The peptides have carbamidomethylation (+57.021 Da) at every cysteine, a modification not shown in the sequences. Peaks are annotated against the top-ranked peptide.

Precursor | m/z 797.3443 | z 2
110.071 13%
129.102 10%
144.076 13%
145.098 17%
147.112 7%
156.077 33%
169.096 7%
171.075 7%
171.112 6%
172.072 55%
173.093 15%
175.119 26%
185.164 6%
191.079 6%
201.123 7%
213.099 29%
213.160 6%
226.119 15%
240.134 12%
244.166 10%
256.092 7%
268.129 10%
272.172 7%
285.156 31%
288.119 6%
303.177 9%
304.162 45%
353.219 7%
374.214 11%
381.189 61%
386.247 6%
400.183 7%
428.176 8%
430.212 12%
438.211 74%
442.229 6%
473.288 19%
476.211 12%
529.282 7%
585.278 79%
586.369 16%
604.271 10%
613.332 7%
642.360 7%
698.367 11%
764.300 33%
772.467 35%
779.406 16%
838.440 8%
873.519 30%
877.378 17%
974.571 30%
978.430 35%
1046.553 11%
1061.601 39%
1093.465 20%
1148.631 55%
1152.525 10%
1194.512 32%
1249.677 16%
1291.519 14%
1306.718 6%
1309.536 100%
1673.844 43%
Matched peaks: {"y1 +R": 175.119, "y2 +E": 304.162, "y4 +GD": 476.211, "y5 +Q": 604.271, "y6 +C": 764.300, "y7 +L": 877.378, "y8 +T": 978.430, "y9 +D": 1093.465, "y10 +T": 1194.512, "y11 +D": 1309.536, "b2 +NG": 172.072, "b3 +I": 285.156, "b4 +D": 400.183, "y11-18": 1291.519, "b3-17": 268.129, "a2": 144.076}
Potential peptides:
- NGIDTDTLCQGDER 99%
Modifications: only the fixed ones
Theoretical neutral mass: 1592.6737 Da
Share of listed intensity explained: 35%
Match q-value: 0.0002
Protein: General stress protein 16U (yceD6, A0ABY3Z2C8)
Protein positions: 473-486
Precursor neutral mass: 1592.674 Da

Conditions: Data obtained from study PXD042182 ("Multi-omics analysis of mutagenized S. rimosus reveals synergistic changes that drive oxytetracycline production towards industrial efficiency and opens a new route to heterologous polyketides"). The sample material stems from Streptomyces rimosus subsp. rimosus. The sample: material: cells. Proteins were cut into peptides with trypsin. MS instrument: Q Exactive HF. Processing: isotope clusters collapsed and converted to charge 1; other peaks left as measured.